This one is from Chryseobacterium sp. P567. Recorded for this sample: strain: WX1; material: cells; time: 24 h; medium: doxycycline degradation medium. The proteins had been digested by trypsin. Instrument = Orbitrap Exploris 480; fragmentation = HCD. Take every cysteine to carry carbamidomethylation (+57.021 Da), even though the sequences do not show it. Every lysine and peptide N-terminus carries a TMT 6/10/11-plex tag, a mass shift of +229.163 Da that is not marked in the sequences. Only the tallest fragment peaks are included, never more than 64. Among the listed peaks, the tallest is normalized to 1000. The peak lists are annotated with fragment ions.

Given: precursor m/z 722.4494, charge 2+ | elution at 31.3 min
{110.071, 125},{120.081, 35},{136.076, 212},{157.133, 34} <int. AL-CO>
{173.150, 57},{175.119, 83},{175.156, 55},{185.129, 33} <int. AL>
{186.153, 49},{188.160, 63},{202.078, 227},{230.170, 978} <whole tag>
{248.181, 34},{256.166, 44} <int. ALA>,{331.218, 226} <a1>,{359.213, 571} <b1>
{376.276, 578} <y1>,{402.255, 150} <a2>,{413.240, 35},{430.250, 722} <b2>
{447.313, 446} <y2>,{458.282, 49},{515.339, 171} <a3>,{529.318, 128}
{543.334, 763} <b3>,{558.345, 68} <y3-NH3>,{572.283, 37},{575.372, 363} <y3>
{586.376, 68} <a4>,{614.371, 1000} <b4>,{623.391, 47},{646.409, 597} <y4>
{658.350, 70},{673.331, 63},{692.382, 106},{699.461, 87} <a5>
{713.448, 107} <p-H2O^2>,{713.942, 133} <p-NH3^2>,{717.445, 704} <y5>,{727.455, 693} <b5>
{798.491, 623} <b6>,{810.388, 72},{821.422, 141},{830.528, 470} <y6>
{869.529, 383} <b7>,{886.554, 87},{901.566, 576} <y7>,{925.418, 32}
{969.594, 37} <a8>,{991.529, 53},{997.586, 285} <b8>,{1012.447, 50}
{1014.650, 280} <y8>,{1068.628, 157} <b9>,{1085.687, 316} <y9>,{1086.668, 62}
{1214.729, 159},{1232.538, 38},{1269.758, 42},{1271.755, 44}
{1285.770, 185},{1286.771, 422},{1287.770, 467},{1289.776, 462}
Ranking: {"EALALAAQAK": "likely, 80%", "EAIAIAAQAK": "unlikely, 15%"}